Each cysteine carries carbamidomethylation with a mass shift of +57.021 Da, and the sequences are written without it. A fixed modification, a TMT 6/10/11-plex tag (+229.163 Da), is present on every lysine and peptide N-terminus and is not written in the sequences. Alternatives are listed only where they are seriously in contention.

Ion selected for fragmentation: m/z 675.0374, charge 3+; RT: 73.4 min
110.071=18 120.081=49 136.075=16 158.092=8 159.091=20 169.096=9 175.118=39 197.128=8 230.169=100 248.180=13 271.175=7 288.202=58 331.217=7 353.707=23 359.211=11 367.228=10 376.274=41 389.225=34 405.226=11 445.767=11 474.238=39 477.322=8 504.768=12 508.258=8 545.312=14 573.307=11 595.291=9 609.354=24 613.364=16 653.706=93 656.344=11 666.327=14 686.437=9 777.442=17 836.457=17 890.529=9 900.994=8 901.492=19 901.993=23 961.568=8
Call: EDVM(+15.99)WFKPVELR (secure)
Modified residues: oxidation on M4; Chemical formula: C88[13C]8H149N19[15N]2O24S; Error: -5.5 ppm; Matched intensity: 56%; Cleavages seen: 6 of 11; Organism: Mus musculus; Precursor neutral mass: 2022.090 Da
Peaks accounted for: 175.118 -> y1; 288.202 -> y2; 613.364 -> y5; 359.211 -> b1; 474.238 -> b2; 573.307 -> b3; 158.092 -> y1-NH3; 271.175 -> y2-NH3; 656.344 -> b4-CH4SO; 331.217 -> a1; 545.312 -> a3; 653.706 -> precursor-CH4SO+++; 120.081 -> imm F; 159.091 -> imm W; 230.169 -> whole tag

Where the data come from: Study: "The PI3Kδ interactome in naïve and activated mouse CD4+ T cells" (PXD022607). This one is from Mus musculus. Proteolysis was carried out with trypsin. Fragmentation was carried out by HCD, with Q Exactive Plus as the instrument.